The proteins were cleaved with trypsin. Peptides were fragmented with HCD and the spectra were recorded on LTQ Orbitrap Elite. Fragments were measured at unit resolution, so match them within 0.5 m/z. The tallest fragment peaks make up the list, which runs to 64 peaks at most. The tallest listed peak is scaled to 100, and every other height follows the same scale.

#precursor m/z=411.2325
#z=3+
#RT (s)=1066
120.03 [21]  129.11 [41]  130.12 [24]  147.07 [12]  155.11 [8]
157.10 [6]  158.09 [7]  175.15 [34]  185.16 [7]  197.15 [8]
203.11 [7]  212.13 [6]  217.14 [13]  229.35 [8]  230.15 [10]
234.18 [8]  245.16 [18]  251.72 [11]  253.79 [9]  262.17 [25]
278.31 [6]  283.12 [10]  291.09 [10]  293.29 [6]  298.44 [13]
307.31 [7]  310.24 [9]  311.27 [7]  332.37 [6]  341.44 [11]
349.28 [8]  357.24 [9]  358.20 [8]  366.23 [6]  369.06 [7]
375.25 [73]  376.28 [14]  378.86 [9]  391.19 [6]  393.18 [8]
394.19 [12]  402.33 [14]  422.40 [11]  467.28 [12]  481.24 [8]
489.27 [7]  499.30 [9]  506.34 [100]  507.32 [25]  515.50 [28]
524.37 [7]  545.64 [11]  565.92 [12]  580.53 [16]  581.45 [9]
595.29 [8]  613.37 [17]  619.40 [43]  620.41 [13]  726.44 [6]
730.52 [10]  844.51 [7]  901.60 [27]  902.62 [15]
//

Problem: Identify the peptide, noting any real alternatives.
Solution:
#1 TTKGPQIMLSR, probability 0.99

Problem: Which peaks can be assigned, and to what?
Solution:
- y1-H2O, 157.10
- y1-NH3, 158.09
- y1, 175.15
- b2-H2O, 185.16
- b2, 203.11
- b5-H2O^2+, 234.18
- y2-NH3, 245.16
- y4^2+, 253.79
- y2, 262.17
- b6-H2O^2+, 298.44
- b6^2+, 307.31
- y5^2+, 310.24
- y3-H2O, 357.24
- y3, 375.25
- y3 isotope, 376.28
- b5-H2O, 467.28
- y4-NH3, 489.27
- y4, 506.34
- y4 isotope, 507.32
- y9^2+, 515.50
- y10^2+, 565.92
- b6, 613.37
- y5, 619.40
- y5 isotope, 620.41
- b7, 726.44
- y7, 844.51
- y8, 901.60
- y8 isotope, 902.62